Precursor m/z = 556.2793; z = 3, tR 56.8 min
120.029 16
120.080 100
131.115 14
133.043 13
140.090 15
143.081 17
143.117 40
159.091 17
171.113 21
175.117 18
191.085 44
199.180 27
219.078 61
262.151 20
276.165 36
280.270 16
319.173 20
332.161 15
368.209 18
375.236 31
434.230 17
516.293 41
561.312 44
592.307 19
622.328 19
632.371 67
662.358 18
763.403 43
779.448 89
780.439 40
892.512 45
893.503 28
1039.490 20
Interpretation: AVC[Carbamidomethyl]SPLFETTWLSR 0.99
Mass error: -1.4 ppm
Matched intensity: 35%
Organism: Caenorhabditis elegans
Peak labels: y1 175.117; y2 262.151; y3 375.236; y4 561.312; y5 662.358; y6 763.403; b2 171.113; a2 143.117; imm F 120.080; imm C(cam) 133.043; imm W 159.091

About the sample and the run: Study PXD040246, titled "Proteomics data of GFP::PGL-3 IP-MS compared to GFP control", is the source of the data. Organism of origin: Caenorhabditis elegans. Proteolysis: trypsin. Note that the data were acquired on Orbitrap Exploris 480 with HCD fragmentation.